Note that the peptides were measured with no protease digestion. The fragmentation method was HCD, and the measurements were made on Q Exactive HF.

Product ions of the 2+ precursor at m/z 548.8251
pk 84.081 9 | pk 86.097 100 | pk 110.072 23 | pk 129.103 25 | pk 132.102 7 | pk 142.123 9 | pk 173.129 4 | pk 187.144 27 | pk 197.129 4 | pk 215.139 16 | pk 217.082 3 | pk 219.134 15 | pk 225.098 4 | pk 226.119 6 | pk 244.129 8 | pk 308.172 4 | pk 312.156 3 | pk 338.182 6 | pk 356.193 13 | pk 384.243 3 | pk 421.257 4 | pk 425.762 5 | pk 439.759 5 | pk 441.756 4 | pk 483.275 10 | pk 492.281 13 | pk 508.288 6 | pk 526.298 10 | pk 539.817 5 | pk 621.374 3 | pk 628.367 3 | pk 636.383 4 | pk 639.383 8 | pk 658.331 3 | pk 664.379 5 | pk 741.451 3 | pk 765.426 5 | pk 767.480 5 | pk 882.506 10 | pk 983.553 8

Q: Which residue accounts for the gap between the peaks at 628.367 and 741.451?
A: The gap equals 113.084 and corresponds to leucine or isoleucine (L/I), which has a residue mass of 113.084.

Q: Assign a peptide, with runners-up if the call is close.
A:
1. ITDKLGLHSL: very high

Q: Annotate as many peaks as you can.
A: [(84.081, "immonium K-NH3"), (86.097, "immonium L/I"), (110.072, "immonium H"), (132.102, "y1+"), (187.144, "a2+"), (197.129, "b2-H2O+"), (215.139, "b2+"), (217.082, "internal TD"), (219.134, "y2+"), (225.098, "internal HS"), (244.129, "internal DK"), (308.172, "internal GLH"), (312.156, "b3-H2O+"), (338.182, "y3-H2O+"), (356.193, "y3+"), (384.243, "y7++"), (421.257, "internal LGLH"), (439.759, "b8++"), (441.756, "y8++"), (483.275, "b9++"), (492.281, "y9++"), (508.288, "y5-H2O+"), (526.298, "y5+"), (539.817, "parent-H2O++"), (621.374, "y6-H2O+"), (628.367, "b6+"), (639.383, "y6+"), (741.451, "b7+"), (767.480, "y7+"), (882.506, "y8+"), (983.553, "y9+")]

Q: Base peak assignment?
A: The peak at m/z 86.097 is assigned to immonium L/I, which represents the immonium ion of leucine or isoleucine.